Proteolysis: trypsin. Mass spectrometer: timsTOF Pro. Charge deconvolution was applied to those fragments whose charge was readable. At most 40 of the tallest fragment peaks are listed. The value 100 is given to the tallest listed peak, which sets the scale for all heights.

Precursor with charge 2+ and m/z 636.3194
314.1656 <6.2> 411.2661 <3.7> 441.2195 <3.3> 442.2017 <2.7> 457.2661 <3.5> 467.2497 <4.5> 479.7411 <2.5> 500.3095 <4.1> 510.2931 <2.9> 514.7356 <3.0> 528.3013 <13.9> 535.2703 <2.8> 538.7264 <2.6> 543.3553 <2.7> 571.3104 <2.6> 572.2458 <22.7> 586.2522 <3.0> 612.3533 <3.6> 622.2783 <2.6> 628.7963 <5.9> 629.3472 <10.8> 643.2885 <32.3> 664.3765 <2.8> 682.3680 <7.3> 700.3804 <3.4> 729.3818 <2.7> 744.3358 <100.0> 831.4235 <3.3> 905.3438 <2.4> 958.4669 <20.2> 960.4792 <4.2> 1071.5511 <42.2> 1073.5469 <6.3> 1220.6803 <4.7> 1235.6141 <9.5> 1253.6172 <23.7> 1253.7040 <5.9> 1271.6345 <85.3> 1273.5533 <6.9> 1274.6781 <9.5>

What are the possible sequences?
AELK[hydroxyisobutyryl]TAMSTPH
Est. probability: 0.90
Close rivals: none found

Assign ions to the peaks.
y(5): 572.2458
y(6): 643.2885
y(7): 744.3358
y(8): 958.4669
y(8)++: 479.7411
y(9): 1071.5511
b(3): 314.1656
b(4): 528.3013
b(5): 629.3472
b(6): 700.3804
b(7): 831.4235
b(4)-H2O: 510.2931
b(6)-H2O: 682.3680
a(4): 500.3095
precursor: 1271.6345
int(ELK[hydroxyisobutyryl]): 457.2661

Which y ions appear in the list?
y5, y6, y7, y8 and y9.